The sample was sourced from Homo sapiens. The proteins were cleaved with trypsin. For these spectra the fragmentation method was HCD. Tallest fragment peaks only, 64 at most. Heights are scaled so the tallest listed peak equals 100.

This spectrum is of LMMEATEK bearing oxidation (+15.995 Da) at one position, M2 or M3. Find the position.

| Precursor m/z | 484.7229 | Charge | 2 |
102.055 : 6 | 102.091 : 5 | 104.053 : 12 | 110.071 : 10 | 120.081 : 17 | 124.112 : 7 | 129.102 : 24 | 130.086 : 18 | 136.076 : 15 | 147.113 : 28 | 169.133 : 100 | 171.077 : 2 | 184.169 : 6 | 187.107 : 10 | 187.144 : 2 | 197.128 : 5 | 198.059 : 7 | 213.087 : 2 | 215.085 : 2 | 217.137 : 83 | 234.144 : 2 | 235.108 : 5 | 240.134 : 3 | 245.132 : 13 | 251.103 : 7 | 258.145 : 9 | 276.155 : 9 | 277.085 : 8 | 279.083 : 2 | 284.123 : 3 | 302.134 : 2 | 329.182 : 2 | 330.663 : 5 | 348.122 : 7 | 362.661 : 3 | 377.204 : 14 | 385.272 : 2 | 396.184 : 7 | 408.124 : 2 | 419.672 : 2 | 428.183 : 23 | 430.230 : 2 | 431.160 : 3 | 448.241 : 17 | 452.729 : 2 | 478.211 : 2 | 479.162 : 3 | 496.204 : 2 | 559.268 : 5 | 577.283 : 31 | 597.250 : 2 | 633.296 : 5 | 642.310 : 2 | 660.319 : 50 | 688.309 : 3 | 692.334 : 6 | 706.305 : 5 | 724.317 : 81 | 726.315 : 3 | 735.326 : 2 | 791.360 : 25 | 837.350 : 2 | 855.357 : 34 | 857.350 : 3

The site is M3, that is, LMM[Oxidation]EATEK. What is seen for b2 at 245.132, y6^2 at 362.661 and y6 at 724.317 fits M3 and does not fit M2.

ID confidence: 90%
Matched peaks:
102.055	imm. E
104.053	imm. M
129.102	y1-H2O
130.086	y1-NH3
147.113	y1
217.137	a2
245.132	b2
258.145	y2-H2O
276.155	y2
277.085	M[Oxidation]E internal
279.083	MM[Oxidation] internal
284.123	EAT-H2O internal
302.134	EAT internal
330.663	y6-CH4SO^2
348.122	M[Oxidation]EA internal
362.661	y6^2
377.204	y3
396.184	y7-CH4SO^2
408.124	MM[Oxidation]E internal
419.672	y7-NH3^2
428.183	y7^2
430.230	y4-H2O
448.241	y4
452.729	prec-CH4SO^2
479.162	MM[Oxidation]EA internal
559.268	y5-H2O
577.283	y5
660.319	y6-CH4SO
706.305	y6-H2O
724.317	y6
791.360	y7-CH4SO
837.350	y7-H2O
855.357	y7